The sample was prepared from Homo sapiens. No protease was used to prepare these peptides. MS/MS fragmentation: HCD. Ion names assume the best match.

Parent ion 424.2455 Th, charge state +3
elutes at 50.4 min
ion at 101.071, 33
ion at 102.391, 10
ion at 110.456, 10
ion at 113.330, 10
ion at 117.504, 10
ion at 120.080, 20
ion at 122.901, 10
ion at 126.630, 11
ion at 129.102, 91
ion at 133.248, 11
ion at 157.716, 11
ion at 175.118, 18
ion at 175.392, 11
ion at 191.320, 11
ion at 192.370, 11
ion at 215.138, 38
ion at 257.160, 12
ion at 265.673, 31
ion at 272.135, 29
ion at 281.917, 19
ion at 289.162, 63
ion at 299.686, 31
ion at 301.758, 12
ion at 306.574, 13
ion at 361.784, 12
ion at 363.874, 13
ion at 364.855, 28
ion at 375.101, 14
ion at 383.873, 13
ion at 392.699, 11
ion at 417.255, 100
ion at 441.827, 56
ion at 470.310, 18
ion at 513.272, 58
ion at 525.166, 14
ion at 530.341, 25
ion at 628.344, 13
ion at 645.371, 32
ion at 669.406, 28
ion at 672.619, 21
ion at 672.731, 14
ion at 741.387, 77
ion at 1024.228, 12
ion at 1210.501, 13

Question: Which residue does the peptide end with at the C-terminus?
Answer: R = arginine.

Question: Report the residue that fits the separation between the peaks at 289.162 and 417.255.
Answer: A residue mass of 128.095, that of lysine (K), matches the observed gap of 128.093.

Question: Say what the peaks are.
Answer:
175.12	y1 +R
289.16	y2 +N
417.26	y3 +K
530.34	y4 +L
265.67	y4(2+)
645.37	y5 +D
513.27	b5
741.39	b7 +ID
272.14	y2-NH3
257.16	y4-NH3(2+)
628.34	y5-NH3
101.07	a2

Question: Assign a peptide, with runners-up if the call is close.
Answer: GAIRDIDLKNR
Estimated confidence: confident
Lower-ranked matches: n/a

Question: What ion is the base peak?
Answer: The ion y3 accounts for m/z 417.255: the last 3 residues (KNR), charge 1+.

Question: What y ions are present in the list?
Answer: y1, y2, y3, y4 and y5.